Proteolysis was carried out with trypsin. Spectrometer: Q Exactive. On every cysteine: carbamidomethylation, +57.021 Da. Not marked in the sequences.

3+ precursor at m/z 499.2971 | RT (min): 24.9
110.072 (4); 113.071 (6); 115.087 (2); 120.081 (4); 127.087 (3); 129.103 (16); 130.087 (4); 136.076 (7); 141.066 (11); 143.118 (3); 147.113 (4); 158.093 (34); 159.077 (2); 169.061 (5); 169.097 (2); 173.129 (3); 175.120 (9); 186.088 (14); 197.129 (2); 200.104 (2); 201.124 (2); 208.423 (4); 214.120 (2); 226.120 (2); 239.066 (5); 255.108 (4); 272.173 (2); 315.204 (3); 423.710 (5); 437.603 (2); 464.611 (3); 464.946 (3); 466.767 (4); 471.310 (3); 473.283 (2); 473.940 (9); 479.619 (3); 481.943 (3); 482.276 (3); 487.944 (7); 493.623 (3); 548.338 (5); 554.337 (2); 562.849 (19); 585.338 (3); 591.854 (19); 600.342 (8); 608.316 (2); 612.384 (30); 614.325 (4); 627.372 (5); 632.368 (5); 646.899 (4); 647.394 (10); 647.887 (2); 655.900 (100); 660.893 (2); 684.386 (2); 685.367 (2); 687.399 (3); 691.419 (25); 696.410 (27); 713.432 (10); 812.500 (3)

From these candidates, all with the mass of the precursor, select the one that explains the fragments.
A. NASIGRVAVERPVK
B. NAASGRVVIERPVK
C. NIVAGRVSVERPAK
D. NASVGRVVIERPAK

NASVGRVVIERPAK, listed as D. Compare the matched b and y ions: 5 for A, 4 for B, 6 for C and 12 for D.

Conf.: 99%
Peak assignments: y1-H2O = 129.103, y1-NH3 = 130.087, int(AS-H2O) = 141.066, y1 = 147.113, a2 = 158.093, int(AS) = 159.077, b2-NH3 = 169.061, int(PA) = 169.097, b2 = 186.088, y2-NH3 = 201.124, b3-H2O = 255.108, y3 = 315.204, y12+++ = 437.603, y4 = 471.310, p-NH3+++ = 493.623, y10-NH3++ = 554.337, y10++ = 562.849, y5 = 600.342, y11++ = 612.384, y12-H2O++ = 646.899, y12++ = 655.900, b7 = 684.386, y13++ = 691.419, y6-NH3 = 696.410, y6 = 713.432, y7 = 812.500